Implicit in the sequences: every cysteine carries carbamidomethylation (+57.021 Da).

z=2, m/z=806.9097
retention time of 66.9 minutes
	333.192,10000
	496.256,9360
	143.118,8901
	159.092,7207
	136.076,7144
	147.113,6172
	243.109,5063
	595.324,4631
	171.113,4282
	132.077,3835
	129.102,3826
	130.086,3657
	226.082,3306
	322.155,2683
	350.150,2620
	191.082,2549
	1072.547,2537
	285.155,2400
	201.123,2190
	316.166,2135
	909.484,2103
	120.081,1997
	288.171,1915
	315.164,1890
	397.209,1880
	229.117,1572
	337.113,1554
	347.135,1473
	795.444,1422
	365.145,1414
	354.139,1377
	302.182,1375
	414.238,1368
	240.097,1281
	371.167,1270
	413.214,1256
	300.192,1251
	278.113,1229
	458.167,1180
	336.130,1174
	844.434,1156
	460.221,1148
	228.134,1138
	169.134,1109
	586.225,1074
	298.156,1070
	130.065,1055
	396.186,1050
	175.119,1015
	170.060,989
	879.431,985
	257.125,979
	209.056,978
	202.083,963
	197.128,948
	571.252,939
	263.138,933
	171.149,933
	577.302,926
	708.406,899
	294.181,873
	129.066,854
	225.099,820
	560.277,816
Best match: GLNQQYNSIVYWK
Estimated confidence: 0.99
Modifications: none | Formula: C75H109N19O21 | Calculated mass: 1611.8045 Da | Matched intensity: 70% | Backbone bonds with an ion: 11 of 12 | Species: Treponema denticola | Neutral mass: 1611.805 Da | Order taken from the database: G1-L2
Peak labels:
y1 +K	147.113
y2 +W	333.192
y3 +Y	496.256
y4 +V	595.324
y5 +I	708.406
y6 +S	795.444
y7 +N	909.484
y8 +Y	1072.547
b2 +GL	171.113
b3 +N	285.155
b4 +Q	413.214
y1-H2O	129.102
y1-NH3	130.086
y2-NH3	316.166
b4-NH3	396.186
a2	143.118
int SI	201.123
int NS	202.083
int LN	228.134
int NQ	243.109
int QQ	257.125
int VY	263.138
int YN	278.113
int SIV	300.192
int NSI	315.164
int YW-CO	322.155
int YNS-H2O	347.135
int YW	350.150
int YNS	365.145
int NQQ	371.167
immonium Y	136.076
immonium W	159.092

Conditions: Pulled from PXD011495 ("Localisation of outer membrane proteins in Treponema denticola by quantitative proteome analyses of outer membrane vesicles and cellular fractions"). In terms of species, the sample is from Treponema denticola ATCC 35405. Sample conditions: strain: ATCC 35405. The digesting enzyme was trypsin. Measured on Q Exactive.